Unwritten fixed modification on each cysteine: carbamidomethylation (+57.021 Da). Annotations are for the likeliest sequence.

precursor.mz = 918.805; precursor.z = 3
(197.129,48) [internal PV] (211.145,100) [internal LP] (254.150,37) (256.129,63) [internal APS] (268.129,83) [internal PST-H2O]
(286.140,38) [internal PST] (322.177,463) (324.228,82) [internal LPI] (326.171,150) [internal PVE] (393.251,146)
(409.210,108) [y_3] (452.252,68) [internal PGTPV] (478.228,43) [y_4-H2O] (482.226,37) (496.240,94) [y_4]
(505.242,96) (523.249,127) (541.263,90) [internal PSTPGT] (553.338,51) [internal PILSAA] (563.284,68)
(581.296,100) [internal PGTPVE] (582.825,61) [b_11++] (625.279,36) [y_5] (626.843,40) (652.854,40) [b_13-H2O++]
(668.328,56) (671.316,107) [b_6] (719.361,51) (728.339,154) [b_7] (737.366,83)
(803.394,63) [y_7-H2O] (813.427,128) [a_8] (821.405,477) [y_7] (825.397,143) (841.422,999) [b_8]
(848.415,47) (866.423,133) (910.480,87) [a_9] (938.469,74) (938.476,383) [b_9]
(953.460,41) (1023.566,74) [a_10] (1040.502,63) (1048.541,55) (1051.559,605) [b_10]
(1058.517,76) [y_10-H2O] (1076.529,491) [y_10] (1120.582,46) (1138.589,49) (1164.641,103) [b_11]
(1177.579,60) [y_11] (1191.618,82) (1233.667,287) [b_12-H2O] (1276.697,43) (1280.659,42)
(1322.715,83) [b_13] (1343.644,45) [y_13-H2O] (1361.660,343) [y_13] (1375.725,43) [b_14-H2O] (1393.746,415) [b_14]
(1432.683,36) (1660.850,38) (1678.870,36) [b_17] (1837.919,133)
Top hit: LGHSEFGLPILSAAPSTPGTPVESS[+27.9949]FK, low, 60% or LGHSEFGLPILSAAPSTPGTPVESSFK[+27.9949], very low, 20% or none of these, very low, 20%
Too few site-determining ions to place the modification firmly.
Observed mass: 2753.393 Da

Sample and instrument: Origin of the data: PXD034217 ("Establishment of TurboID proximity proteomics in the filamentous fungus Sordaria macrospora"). Species: Sordaria macrospora. Conditions of this sample: material: mycelium; medium: Sordaria Westergaard's medium with 50 nM biotin and 40 mg/L arginine; time: 4 days growth; treatment: biotin boost 10 µM, 30 min; extract: biotin affinity purification (Strep-Tactin). Proteins were cut into peptides with trypsin. Source instrument: Q Exactive HF. Multiply charged fragments may be listed at their singly charged m/z, since the data were charge-deconvoluted.